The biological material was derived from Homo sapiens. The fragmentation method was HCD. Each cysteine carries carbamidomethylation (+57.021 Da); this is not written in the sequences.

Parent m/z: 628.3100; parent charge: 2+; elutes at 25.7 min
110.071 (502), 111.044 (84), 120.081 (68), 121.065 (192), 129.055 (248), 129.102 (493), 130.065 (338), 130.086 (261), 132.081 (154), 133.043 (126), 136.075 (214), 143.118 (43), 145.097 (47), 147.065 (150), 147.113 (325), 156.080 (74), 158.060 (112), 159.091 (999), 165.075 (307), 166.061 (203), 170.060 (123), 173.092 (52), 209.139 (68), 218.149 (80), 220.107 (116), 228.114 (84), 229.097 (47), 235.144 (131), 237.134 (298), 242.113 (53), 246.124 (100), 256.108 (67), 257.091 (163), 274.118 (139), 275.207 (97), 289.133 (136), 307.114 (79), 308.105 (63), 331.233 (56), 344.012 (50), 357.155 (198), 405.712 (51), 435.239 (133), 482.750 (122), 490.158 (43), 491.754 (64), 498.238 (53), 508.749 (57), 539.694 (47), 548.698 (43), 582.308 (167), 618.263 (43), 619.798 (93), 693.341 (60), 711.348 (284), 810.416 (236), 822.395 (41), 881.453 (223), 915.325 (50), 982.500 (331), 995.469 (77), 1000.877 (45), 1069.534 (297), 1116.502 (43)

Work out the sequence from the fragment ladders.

The 2+ precursor ion, m/z 628.3100, has neutral mass 1254.605 Da.

y series | from C-terminus | start H2O + H+ (19.018):
y1 147.113: +128.095 = K
y2 275.207: +128.094 = K
y3 435.239: +160.032 = C(+57.02)
y4 582.308: +147.069 = F
y5 711.348: +129.040 = E
y6 810.416: +99.068 = V
y7 881.453: +71.037 = A
y8 982.500: +101.047 = T
y9 1069.534: +87.034 = S
What remains between the final y ion and the whole peptide (MH+)? 186.08 = W

Peptide matched to the spectrum: WSTAVEFCKK, computed mass 1254.607 Da.

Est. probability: 99%
Explained peaks:
ion	m/z
Imm-W	159.091
y(1)-H2O	129.102
y(8)	982.500
y(1)	147.113
y(9)	1069.534
y(5)	711.348
y(1)-NH3	130.086
y(6)	810.416
y(7)	881.453
b(3)-H2O	357.155
y(4)	582.308
b(2)	274.118
CK internal	289.133
y(3)	435.239
Imm-C(cam)	133.043
y(8)-H2O++	482.750
a(2)	246.124
y(2)	275.207
p-NH3++	619.798
Imm-F	120.081
b(2)-H2O	256.108
y(8)++	491.754
FC internal	308.105
y(5)-H2O	693.341
TA internal	173.092
y(6)++	405.712
TA-CO internal	145.097